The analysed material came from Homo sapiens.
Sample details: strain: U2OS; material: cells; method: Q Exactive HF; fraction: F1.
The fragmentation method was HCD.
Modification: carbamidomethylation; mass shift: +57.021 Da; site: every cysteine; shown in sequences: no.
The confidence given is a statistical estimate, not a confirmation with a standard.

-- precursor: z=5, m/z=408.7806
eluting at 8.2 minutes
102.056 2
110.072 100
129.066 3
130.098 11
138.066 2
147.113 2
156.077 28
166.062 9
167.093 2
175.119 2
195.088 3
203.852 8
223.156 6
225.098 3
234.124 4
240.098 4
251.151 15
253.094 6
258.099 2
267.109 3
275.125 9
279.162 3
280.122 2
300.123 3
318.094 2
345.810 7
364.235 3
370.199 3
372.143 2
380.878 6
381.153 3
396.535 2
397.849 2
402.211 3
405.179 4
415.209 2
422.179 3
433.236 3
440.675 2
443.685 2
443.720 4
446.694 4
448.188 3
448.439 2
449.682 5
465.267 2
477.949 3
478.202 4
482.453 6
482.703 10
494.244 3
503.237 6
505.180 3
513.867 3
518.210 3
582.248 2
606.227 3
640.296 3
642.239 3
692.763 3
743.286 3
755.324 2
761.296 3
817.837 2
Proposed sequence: IHIHHDHDHHSDHEHH (prob. 99%)
PTMs: none
Calculated monoisotopic mass: 2038.8643 Da
Mass error: +1.1 ppm
Matched intensity: 64%
Source protein: Zinc transporter ZIP6 (SLC39A6, Q13433)
Position in protein: 90-105
Stretches of unproven order: I1-H2, H5-D8, S11-D12, E14-H15
Identified fragments: H immonium = 110.072, y1 = 156.077, b2 = 251.151, y2-H2O = 275.125, y8+++ = 345.810, a2 = 223.156, b8++ = 503.237, int HD = 253.094, y7++ = 449.682, precursor-H2O^5 = 405.179, y6 = 761.296, int HS = 225.098, y6++ = 381.153, y8++ = 518.210, int HE = 267.109, y7+++ = 300.123, y12+++ = 513.867, y11-H2O++ = 692.763, int HDHD = 505.180, y3 = 422.179, b3 = 364.235, b10++ = 640.296, y6-H2O = 743.286, E immonium = 102.056, y6-H2O++ = 372.143, y7-H2O++ = 440.675, y4++ = 280.122, y1-H2O = 138.066